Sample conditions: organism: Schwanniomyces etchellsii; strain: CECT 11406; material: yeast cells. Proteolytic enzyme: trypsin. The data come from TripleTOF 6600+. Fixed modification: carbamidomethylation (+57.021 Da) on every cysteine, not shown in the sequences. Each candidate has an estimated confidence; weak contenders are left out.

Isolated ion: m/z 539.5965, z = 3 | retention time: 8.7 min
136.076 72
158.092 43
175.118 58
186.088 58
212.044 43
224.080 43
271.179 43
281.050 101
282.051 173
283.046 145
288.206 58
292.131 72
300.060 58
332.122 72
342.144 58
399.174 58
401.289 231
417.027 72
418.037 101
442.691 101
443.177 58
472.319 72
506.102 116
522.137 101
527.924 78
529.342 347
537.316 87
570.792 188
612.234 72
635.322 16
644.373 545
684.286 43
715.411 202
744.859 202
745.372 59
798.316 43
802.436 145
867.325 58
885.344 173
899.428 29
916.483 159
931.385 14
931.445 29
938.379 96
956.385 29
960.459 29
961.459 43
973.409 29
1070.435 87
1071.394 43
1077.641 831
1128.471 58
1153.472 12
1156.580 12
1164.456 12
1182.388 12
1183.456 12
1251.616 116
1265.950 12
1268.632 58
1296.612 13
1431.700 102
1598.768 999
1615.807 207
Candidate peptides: {"QGYQSHNSADGAIIR": 0.99}
Elemental formula: C67H105N23O24 | Calculated mass: 1615.7703 Da | Mass error: -1.6 ppm | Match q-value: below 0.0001 | Neutral mass: 1615.768 Da | Residues whose order the peaks leave open: S5-H6
What each peak is: 175.118 = y1, 288.206 = y2, 401.289 = y3, 472.319 = y4, 529.342 = y5, 644.373 = y6, 715.411 = y7, 802.436 = y8, 916.483 = y9, 570.792 = y11++, 1268.632 = y12, 1431.700 = y13, 744.859 = y14++, 186.088 = b2, 973.409 = b9, 271.179 = y2-NH3, 1251.616 = y12-NH3, 332.122 = b3-NH3, 684.286 = b6-NH3, 342.144 = b6-H2O++, 798.316 = b7-NH3, 399.174 = b7-H2O++, 885.344 = b8-NH3, 442.691 = b8-H2O++, 443.177 = b8-NH3++, 956.385 = b9-NH3, 1070.435 = b10-H2O, 1071.394 = b10-NH3, 158.092 = a2, 292.131 = int(YQ), 136.076 = immonium Y